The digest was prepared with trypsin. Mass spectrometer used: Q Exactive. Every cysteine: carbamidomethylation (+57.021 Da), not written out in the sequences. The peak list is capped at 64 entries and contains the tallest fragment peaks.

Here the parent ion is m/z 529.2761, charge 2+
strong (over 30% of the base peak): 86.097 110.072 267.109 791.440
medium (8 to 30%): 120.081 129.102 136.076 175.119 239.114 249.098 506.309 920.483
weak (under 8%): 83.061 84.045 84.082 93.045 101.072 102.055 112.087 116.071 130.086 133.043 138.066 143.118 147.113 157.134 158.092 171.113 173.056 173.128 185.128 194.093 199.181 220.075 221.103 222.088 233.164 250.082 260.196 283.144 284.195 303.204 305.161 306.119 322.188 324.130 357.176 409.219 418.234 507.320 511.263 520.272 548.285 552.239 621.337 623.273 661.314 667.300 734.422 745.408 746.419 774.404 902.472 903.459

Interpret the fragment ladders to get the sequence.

Converting the precursor at m/z 529.2761 (2+) to neutral mass gives 1056.538 Da.

y ladder from the C-terminus, baseline water + proton = 19.018:
y1 175.119: +156.101 = R
y2 322.188: +147.069 = F
y4 506.309: +184.121 = a gap (could be A + L/I, in either order)
y5 621.337: +115.028 = D
y6 734.422: +113.085 = L/I
y7 791.440: +57.018 = G
y8 920.483: +129.043 = E
Going from the last y ion to the whole peptide (MH+): 137.06 = H

b ladder (N-terminus first), start = proton (1.007):
b2 267.109: +266.102 = a gap (could be E + H, in either order)
b3 324.130: +57.021 = G
b5 552.239: +228.109 = a gap (could be D + L/I, or E + V, or M + P, in either order)
b6 623.273: +71.034 = A
The last b ion falls 416.26 short of MH+ minus water, which corresponds to a gap (residues unknown)

b 623.273 plus y 322.188 differs from the neutral mass plus two protons by 113.09 = L/I

Spectrum assigned to HEGLDALFR (calc. 1056.535 Da). Caveat: nothing in these steps tells L from I.

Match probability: 0.99
Ions assigned:
y1: 175.119
y2: 322.188
y4: 506.309
y5: 621.337
y6: 734.422
y7: 791.440
y8: 920.483
b2: 267.109
b3: 324.130
b5: 552.239
b6: 623.273
y1-NH3: 158.092
y2-NH3: 305.161
y8-H2O: 902.472
y8-NH3: 903.459
b2-H2O: 249.098
b3-H2O: 306.119
a2: 239.114
prec-H2O^2: 520.272
int. GL-CO: 143.118
int. AL-CO: 157.134
int. GL: 171.113
int. AL: 185.128
int. GLDA: 357.176
imm(E-H2O): 84.045
imm(L/I): 86.097
imm(E): 102.055
imm(H): 110.072
imm(R-NH3): 112.087
imm(F): 120.081